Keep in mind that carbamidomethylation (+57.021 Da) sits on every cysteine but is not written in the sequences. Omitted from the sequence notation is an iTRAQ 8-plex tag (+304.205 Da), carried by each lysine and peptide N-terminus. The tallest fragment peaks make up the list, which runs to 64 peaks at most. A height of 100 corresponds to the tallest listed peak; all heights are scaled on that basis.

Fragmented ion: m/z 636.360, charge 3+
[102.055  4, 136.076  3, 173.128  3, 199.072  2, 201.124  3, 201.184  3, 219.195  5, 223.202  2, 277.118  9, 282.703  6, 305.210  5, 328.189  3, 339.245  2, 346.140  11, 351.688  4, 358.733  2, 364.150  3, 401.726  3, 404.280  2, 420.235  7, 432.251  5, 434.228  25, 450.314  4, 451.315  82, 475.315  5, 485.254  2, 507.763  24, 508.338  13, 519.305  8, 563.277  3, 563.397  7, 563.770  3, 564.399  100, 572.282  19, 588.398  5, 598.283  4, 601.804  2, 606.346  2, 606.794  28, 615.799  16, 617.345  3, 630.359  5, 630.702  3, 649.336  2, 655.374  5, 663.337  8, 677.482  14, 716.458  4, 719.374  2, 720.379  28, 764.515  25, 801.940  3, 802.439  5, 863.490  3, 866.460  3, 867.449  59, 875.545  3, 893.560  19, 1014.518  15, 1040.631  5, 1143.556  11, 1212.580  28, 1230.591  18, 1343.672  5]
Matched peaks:
- 102.055: immonium E
- 173.128: SL-28 internal
- 201.124: SL internal
- 277.118: FE internal
- 282.703: y2(2+)
- 305.210: whole tag
- 339.245: y3(2+)
- 346.140: FES-18 internal
- 364.150: FES internal
- 420.235: b1
- 451.315: y1
- 519.305: b2
- 564.399: y2
- 630.359: prec-18(3+)
- 677.482: y3
- 720.379: b4
- 764.515: y4
- 867.449: b5
- 875.545: y5-18
- 893.560: y5
- 1014.518: b6
- 1040.631: y6
- 1143.556: b7
- 1212.580: b8-18
- 1230.591: b8
- 1343.672: b9
Sequences that fit: {"DVSNFFESLLK": "high, 99%"}
PTMs: only the fixed ones
Chemical formula: C74[13C]14H139N19[15N]2O25
Share of listed intensity explained: 67%
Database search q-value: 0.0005
Source protein: Uncharacterized protein (PTTT1_LOCUS40116, A0A8J9X6Z6)
Taxon: Phaeodactylum tricornutum

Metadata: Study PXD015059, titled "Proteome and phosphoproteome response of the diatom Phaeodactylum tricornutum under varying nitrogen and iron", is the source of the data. Origin (species): Phaeodactylum tricornutum. Sample details: material: cells. enzyme=trypsin. MS instrument: LTQ Orbitrap Velos.